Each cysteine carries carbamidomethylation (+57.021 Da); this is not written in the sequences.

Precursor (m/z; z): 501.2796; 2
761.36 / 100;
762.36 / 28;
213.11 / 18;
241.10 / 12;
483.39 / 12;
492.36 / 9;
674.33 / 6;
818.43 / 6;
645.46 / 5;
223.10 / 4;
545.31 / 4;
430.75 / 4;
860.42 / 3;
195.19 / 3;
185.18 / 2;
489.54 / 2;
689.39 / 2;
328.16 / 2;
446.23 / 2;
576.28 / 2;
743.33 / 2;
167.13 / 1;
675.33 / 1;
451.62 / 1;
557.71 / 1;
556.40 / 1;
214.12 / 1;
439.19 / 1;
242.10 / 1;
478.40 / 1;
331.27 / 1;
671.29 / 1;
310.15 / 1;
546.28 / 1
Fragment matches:
* 545.31 = y5
* 674.33 = y6
* 761.36 = y7
* 860.42 = y8
* 430.75 = y8(2+)
* 241.10 = b2
* 328.16 = b3
* 671.29 = b6
* 223.10 = b2-18
* 439.19 = b4-18
* 213.11 = a2
* 492.36 = parent-18(2+)
* 546.28 = y5 M+1
* 675.33 = y6 M+1
* 762.36 = y7 M+1
Proposed sequence: [Acetyl]-VVSEVDIAK 0.99
Mods: acetylation on the N-terminus
Theoretical neutral mass: 1000.5441 Da
Precursor mass error: +0.6 ppm
Bonds covered: 5 of 8
Neutral mass: 1000.545 Da
Order not fixed by the main ion series: V5-D6, I7-K9

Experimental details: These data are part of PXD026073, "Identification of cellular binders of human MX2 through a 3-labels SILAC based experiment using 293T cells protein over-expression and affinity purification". The origin of the sample is Homo sapiens. Sample conditions: strain: 293T; material: cell lysate; extract: streptavidin affinity purification. The protease here was trypsin. What were the spectra measured on? LTQ Orbitrap Velos. Expect fragment mass errors of up to 0.5 m/z.